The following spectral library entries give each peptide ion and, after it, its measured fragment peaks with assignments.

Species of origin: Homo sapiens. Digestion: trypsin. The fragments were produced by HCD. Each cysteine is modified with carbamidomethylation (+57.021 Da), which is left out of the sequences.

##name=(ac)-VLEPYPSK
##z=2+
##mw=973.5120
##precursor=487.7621
#ProductMz	rel. int. (%)	Ion
101.07	26
110.07	41
114.09	94	a1
120.08	27
128.11	17
129.10	37	y1-H2O
130.09	29	y1-NH3
136.08	76	imm. Y
147.11	65	y1
157.10	10
173.13	9
185.17	13
187.14	32
199.18	29
213.16	10
215.14	14
225.99	7
227.18	92	a2
233.13	10	int(PY-CO)
234.15	11	y2
237.16	9	b2-H2O
246.15	9
246.18	23
251.15	7
255.17	43	b2
261.12	15	int(PY)
261.16	10
299.14	7
304.20	13
331.20	100	y3
352.20	11
355.20	13
366.10	35
384.22	17	b3
409.25	15
455.20	10
494.27	18	y4
522.31	18
559.80	16
568.30	49
568.81	13
572.32	17
574.83	16
588.27	7
591.31	67	y5
592.33	17
607.83	7
625.36	7
638.91	8
650.37	7
675.38	18
700.38	15
702.36	32
720.36	40	y6
721.38	16
749.41	19
763.47	11
811.41	12
828.45	13
833.47	25
862.49	10
891.54	7
941.54	12
982.53	11
Confidence in the match: 0.99

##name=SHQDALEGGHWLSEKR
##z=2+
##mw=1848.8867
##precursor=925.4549
#ProductMz	rel. int. (%)	Ion
110.07	20	imm. H
122.07	7
129.10	5
150.07	3
152.08	6
167.09	7	int(GH-CO)
175.12	39	y1
179.09	12
195.09	11	int(GH)
197.10	6	a2
207.09	12	b2-H2O
208.07	16
225.10	100	b2
244.09	5	int(QD)
303.22	48	y2
315.13	10	int(QDA)
318.12	13
335.15	13	b3-H2O
346.12	5
353.16	21	b3
381.16	6	int(HQD)
391.14	3
409.15	5
432.26	5	y3
468.19	27	b4
480.19	7
494.20	3
511.23	4	a5
519.29	26	y4
521.21	6	b5-H2O
522.21	6
539.23	24	b5
632.38	18	y5
634.29	3	b6-H2O
635.29	6	b6-NH3
652.31	24	b6
680.31	5
691.86	3
763.34	5	b7-H2O
781.35	11	b7
804.90	7	y14-NH3++
818.45	21	y6
895.40	3	b9
916.96	6
917.44	4
955.52	14	y7
1012.53	17	y8
1032.46	7	b10
1052.55	3
1069.33	3
1069.56	69	y9
1180.59	10	y10-H2O
1198.60	33	y10
1218.55	6	b11
1311.69	16	y11
1331.62	6	b12
1382.73	17	y12
1383.74	17	y12 13C
1497.75	13	y13
1499.77	7
1608.82	3
1609.78	5
1625.81	6	y14
1626.80	6
Confidence in the match: 0.99